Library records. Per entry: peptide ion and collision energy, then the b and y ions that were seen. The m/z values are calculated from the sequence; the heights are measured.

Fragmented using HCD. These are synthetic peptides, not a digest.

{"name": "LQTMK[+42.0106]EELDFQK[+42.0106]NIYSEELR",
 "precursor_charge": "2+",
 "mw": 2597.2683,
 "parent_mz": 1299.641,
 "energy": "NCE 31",
 "peak_list": {"175.119": [20, "y1"], "242.150": [33, "b2"], "288.203": [32, "y2"], "343.198": [39, "b3"], "417.246": [25, "y3"], "474.238": [2, "b4"], "546.288": [16, "y4"], "633.320": [73, "y5"], "644.344": [10, "b5"], "773.386": [11, "b6"], "796.384": [100, "y6"], "902.429": [14, "b7"], "909.468": [31, "y7"], "1015.513": [4, "b8"], "1023.511": [69, "y8"], "1130.540": [5, "b9"], "1193.616": [55, "y9"], "1321.675": [46, "y10"], "1468.743": [59, "y11"], "1583.770": [60, "y12"], "1696.854": [27, "y13"], "1825.897": [12, "y14"]}}

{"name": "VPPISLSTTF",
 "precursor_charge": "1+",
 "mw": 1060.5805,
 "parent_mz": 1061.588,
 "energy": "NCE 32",
 "peak_list": {"197.128": [47, "b2"], "267.134": [4, "y2"], "294.181": [36, "b3"], "368.182": [1, "y3"], "407.265": [21, "b4"], "494.297": [15, "b5"], "568.298": [1, "y5"], "607.381": [35, "b6"], "694.413": [13, "b7"], "795.461": [6, "b8"], "865.467": [9, "y8"], "896.509": [4, "b9"], "962.519": [100, "y9"]}}

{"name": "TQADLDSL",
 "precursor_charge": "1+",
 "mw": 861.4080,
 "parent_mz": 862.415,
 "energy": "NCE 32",
 "peak_list": {"132.102": [2, "y1"], "219.134": [7, "y2"], "230.114": [100, "b2"], "301.151": [30, "b3"], "334.161": [4, "y3"], "416.178": [50, "b4"], "529.262": [9, "b5"], "644.289": [9, "b6"], "731.321": [4, "b7"]}}

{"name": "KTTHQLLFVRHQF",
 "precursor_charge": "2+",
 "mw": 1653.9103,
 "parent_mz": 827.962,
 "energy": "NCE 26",
 "peak_list": {"166.086": [4, "y1"], "294.145": [7, "y2"], "331.198": [7, "b3"], "431.204": [30, "y3"], "468.257": [33, "b4"], "587.305": [37, "y4"], "596.315": [26, "b5"], "662.867": [44, "y10++"], "681.394": [26, "b11++"], "686.373": [26, "y5"], "709.399": [19, "b6"], "713.391": [56, "y11++"], "745.423": [100, "b12++"], "763.915": [70, "y12++"], "822.483": [33, "b7"], "833.442": [67, "y6"], "946.526": [44, "y7"], "969.552": [19, "b8"], "1059.610": [33, "y8"], "1068.620": [22, "b9"], "1187.668": [37, "y9"], "1324.727": [11, "y10"]}}

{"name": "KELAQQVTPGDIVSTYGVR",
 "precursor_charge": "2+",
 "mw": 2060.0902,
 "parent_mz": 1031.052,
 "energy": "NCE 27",
 "peak_list": {"175.119": [11, "y1"], "258.145": [3, "b2"], "331.209": [5, "y3"], "371.229": [10, "b3"], "442.266": [15, "b4"], "494.272": [4, "y4"], "570.325": [14, "b5"], "582.306": [2, "y11++"], "595.320": [4, "y5"], "632.830": [2, "y12++"], "682.352": [17, "y6"], "698.383": [17, "b6"], "781.420": [9, "y7"], "797.452": [43, "b7"], "845.942": [2, "y16++"], "894.504": [22, "y8"], "898.499": [50, "b8"], "902.484": [2, "y17++"], "967.005": [3, "y18++"], "995.552": [2, "b9"], "1009.531": [9, "y9"], "1066.553": [4, "y10"], "1163.605": [100, "y11"], "1167.600": [8, "b11"], "1264.653": [57, "y12"], "1280.684": [3, "b12"], "1363.722": [19, "y13"], "1379.753": [2, "b13"], "1491.780": [7, "y14"], "1619.839": [2, "y15"]}}